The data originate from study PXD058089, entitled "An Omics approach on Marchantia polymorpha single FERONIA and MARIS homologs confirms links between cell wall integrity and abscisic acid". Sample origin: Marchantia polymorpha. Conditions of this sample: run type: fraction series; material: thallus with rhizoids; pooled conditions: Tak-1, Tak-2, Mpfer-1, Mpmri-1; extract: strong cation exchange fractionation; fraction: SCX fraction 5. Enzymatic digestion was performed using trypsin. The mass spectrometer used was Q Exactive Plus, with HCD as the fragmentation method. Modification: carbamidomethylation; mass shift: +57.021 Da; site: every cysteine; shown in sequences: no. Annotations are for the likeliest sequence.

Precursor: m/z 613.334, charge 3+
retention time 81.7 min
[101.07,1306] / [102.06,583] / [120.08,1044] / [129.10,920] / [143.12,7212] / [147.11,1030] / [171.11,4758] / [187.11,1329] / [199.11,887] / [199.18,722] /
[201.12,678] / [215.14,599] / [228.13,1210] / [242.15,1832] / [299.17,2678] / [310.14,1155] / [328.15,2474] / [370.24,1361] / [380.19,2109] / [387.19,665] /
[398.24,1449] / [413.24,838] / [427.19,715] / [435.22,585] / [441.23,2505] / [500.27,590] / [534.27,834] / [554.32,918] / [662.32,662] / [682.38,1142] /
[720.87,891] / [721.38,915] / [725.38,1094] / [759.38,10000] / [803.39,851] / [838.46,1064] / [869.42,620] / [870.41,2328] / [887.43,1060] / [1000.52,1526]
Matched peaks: 147.11 y1 +K; 534.27 y4 +NSW; 662.32 y5 +Q; 759.38 y6 +P; 380.19 y6 2+; 887.43 y7 +Q; 1000.52 y8 +L; 720.87 y12 2+; 171.11 b2 +AV; 242.15 b3 +A; 299.17 b4 +G; 398.24 b5 +V; 725.38 b8 +PTE; 838.46 b9 +I; 129.10 y1-H2O; 869.42 y7-H2O; 870.41 y7-NH3; 435.22 y7-H2O 2+; 143.12 a2; 370.24 a5; 199.11 int PT; 228.13 int VAG; 310.14 int PTE-H2O; 328.15 int PTE; 427.19 int PQNS; 441.23 int PTEI; 554.32 int PTEIL; 682.38 int PTEILQ; 101.07 imm(Q); 102.06 imm(E)
Suggested sequence: AVAGVPTEILQPQNSWK, very high
Modified residues: none
Backbone bonds with an ion: 11 of 16